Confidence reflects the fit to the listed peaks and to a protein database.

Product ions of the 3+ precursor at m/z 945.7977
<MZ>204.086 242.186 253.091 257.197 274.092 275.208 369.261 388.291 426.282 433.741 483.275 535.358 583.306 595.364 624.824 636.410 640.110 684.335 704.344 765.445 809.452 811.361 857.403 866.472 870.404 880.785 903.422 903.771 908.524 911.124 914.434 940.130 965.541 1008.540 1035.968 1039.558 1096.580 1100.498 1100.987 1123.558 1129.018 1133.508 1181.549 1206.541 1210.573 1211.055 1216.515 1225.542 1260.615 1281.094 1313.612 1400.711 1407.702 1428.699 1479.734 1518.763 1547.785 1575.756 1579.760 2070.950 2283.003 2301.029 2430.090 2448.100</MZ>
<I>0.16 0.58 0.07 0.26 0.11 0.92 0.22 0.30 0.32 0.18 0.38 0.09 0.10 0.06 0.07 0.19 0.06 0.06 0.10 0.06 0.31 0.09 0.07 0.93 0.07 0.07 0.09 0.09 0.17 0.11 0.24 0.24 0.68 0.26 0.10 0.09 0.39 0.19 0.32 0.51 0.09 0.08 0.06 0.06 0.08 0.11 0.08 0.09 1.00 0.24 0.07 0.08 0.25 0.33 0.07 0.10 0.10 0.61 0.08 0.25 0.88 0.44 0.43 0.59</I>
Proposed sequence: LVRPEVD(+57.02)VMC(+57.02)TAFHDNEETFLKK, toss-up / LVRPE(+57.02)VDVMC(+57.02)TAFHDNEETFLKK, long shot / (+57.02)-LVRPEVDVMC(+57.02)TAFHDNEETFLKK, long shot
Precursor neutral mass: 2834.371 Da
Fragment assignments (first sequence): 242.186 int(LK); 253.091 int(HD); 257.197 y2-H2O; 275.208 y2; 369.261 b3; 388.291 y3; 433.741 b7 2+; 483.275 b8 2+; 535.358 y4; 595.364 b5; 636.410 y5; 704.344 y11 2+; 765.445 y6; 866.472 b7; 870.404 y14 2+; 914.434 b15 2+; 940.130 precursor-NH3 3+; 965.541 b8; 1008.540 y8; 1035.968 b17 2+; 1096.580 b9; 1100.498 b18 2+; 1123.558 y9; 1225.542 y20-NH3 2+; 1260.615 y10; 1281.094 b21 2+; 1400.711 a12; 1407.702 y11; 1428.699 b12; 1575.756 b13; 1579.760 y13; 2070.950 b17; 2283.003 b19-H2O; 2301.029 b19; 2430.090 b20-H2O; 2448.100 b20

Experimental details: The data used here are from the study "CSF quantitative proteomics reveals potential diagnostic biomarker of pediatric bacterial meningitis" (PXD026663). The sample was sourced from Homo sapiens. Label-free proteomics of cerebrospinal fluid from children with bacterial meningitis, viral meningitis and non-infected hospital controls. The aim is to find proteins that distinguish bacterial meningitis from the other groups as diagnostic biomarkers. Sample details: material: cerebrospinal fluid. Enzyme used for proteolysis: trypsin. The peptides were measured on Q Exactive. Fragment peaks have been charge-reduced to 1+ wherever their charge could be determined.